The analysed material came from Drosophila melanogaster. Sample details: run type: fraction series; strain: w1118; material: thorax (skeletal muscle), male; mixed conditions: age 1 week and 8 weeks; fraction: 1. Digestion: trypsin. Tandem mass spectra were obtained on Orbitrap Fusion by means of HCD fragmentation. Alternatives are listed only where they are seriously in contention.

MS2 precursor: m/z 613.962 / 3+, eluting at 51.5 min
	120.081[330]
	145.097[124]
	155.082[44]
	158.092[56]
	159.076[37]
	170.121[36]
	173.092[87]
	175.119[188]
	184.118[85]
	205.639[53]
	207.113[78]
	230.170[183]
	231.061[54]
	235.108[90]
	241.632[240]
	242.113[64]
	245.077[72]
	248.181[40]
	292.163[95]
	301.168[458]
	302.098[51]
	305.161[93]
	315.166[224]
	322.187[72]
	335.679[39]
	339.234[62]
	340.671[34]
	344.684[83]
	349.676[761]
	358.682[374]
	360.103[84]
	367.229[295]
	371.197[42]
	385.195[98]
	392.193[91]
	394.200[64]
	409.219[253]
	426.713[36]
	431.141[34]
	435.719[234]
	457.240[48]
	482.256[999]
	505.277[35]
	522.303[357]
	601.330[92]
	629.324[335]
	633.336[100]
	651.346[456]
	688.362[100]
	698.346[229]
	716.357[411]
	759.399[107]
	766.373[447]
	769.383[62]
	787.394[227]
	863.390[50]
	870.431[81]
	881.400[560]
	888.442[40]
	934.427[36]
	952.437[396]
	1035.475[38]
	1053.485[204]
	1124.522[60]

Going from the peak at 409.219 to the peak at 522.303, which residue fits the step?
The residue matching the gap of 113.084 is leucine or isoleucine (L/I), residue mass 113.084.

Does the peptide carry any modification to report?
Yes. The peptide carries the following: a TMT 6/10/11-plex tag on the N-terminus.

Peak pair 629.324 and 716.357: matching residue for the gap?
Measured gap 87.033 versus residue mass 87.032: a match to serine (S).

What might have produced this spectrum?
[+229.1629]-HDFSATADDELSFR (high)

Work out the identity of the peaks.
[(175.119, "y1"), (322.187, "y2"), (409.219, "y3"), (522.303, "y4"), (651.346, "y5"), (766.373, "y6"), (881.400, "y7"), (952.437, "y8"), (1053.485, "y9"), (1124.522, "y10"), (367.229, "b1"), (184.118, "b1++"), (482.256, "b2"), (241.632, "b2++"), (629.324, "b3"), (315.166, "b3++"), (716.357, "b4"), (358.682, "b4++"), (787.394, "b5"), (394.200, "b5++"), (888.442, "b6"), (158.092, "y1-NH3"), (305.161, "y2-NH3"), (392.193, "y3-NH3"), (505.277, "y4-NH3"), (633.336, "y5-H2O"), (863.390, "y7-H2O"), (934.427, "y8-H2O"), (1035.475, "y9-H2O"), (698.346, "b4-H2O"), (349.676, "b4-H2O++"), (769.383, "b5-H2O"), (385.195, "b5-H2O++"), (870.431, "b6-H2O"), (435.719, "b6-H2O++"), (339.234, "a1"), (601.330, "a3"), (688.362, "a4"), (759.399, "a5"), (145.097, "int AT-CO"), (155.082, "int AT-H2O"), (159.076, "int SA"), (173.092, "int AT"), (207.113, "int FS-CO"), (231.061, "int DD"), (235.108, "int FS"), (245.077, "int DE"), (302.098, "int ADD"), (360.103, "int DDE"), (431.141, "int ADDE"), (120.081, "immonium F"), (230.170, "intact tag")]

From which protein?
Growth factor receptor-bound protein 2 (drk, Q08012), residues 7 to 20.